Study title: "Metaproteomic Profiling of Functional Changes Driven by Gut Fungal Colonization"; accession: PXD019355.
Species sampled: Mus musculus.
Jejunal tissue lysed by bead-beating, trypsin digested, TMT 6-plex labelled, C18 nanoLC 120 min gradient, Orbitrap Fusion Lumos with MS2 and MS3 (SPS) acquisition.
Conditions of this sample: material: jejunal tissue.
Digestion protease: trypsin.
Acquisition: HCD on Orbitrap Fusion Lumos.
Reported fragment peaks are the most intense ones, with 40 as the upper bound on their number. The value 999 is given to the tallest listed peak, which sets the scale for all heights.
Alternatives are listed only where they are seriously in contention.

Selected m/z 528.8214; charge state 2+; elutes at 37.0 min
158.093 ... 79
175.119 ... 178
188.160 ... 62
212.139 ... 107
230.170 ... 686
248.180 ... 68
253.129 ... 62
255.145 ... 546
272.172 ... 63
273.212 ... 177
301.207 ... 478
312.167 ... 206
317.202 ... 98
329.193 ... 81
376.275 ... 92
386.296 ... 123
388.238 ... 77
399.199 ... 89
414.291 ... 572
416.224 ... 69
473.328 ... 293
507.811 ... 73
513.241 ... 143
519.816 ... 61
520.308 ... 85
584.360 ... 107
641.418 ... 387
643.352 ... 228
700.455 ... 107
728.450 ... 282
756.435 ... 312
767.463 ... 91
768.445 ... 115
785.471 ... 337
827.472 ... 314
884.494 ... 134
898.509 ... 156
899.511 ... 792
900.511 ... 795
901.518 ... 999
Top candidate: (tmt)-AIINSGPR [99%]
Formula: C43[13C]4H82N13[15N]O13
Precursor error: -0.7 ppm
Explained intensity: 57%
Backbone bonds with an ion: 6 of 7
Order not shown by the fragments: I3-N4
Fragment annotation: y1+ 175.119, y2+ 272.172, y3+ 329.193, y4+ 416.224, y6+ 643.352, y7+ 756.435, b1+ 301.207, b2+ 414.291, b4+ 641.418, b5+ 728.450, b6+ 785.471, y1-NH3+ 158.093, y2-NH3+ 255.145, y3-NH3+ 312.167, y4-NH3+ 399.199, y5-NH3+ 513.241, b6-H2O+ 767.463, b6-NH3+ 768.445, a1+ 273.212, a2+ 386.296, a5+ 700.455, parent-H2O++ 519.816, parent-NH3++ 520.308, intact tag 230.170